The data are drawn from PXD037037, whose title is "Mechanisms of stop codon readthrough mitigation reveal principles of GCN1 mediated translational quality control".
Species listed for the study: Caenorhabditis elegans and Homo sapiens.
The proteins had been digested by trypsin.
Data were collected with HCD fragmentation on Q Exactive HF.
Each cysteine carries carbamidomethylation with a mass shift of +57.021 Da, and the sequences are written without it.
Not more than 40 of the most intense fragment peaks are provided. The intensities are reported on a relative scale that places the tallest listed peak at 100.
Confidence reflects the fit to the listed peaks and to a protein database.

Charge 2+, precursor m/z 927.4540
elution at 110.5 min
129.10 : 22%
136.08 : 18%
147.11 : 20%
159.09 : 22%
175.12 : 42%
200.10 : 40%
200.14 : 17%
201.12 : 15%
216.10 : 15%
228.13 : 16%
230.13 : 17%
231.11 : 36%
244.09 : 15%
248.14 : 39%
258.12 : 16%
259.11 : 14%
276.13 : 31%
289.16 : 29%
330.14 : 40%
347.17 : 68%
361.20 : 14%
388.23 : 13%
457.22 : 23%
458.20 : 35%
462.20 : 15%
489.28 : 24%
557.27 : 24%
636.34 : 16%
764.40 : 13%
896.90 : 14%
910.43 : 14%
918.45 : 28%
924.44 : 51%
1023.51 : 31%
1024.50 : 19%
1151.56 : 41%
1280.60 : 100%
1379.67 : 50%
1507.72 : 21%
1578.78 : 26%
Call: QFAQVEQVCQFTVNR (99%)
Modifications: only the fixed ones | Error: +2.4 ppm | Explained intensity: 78% | Bond coverage: 13 of 14 | Protein match: LYSozyme (lys-8, Q09975) | Protein positions: 241-255 | Taxon: Caenorhabditis elegans | Residues whose order the peaks leave open: Q1-F2
Fragment ions: y1 at 175.12; AQ internal at 200.10; QV-CO internal at 200.14; TV internal at 201.12; QV internal at 228.13; a2 at 248.14; b2-H2O at 258.12; b2-NH3 at 259.11; b2 at 276.13; y2 at 289.16; b3-NH3 at 330.14; b3 at 347.17; y3 at 388.23; b4-H2O at 457.22; b4-NH3 at 458.20; y4 at 489.28; b5-NH3 at 557.27; y5 at 636.34; y6 at 764.40; p-H2O²⁺ at 918.45; y7 at 924.44; y8 at 1023.51; y9 at 1151.56; y10 at 1280.60; y11 at 1379.67; y12 at 1507.72; y13 at 1578.78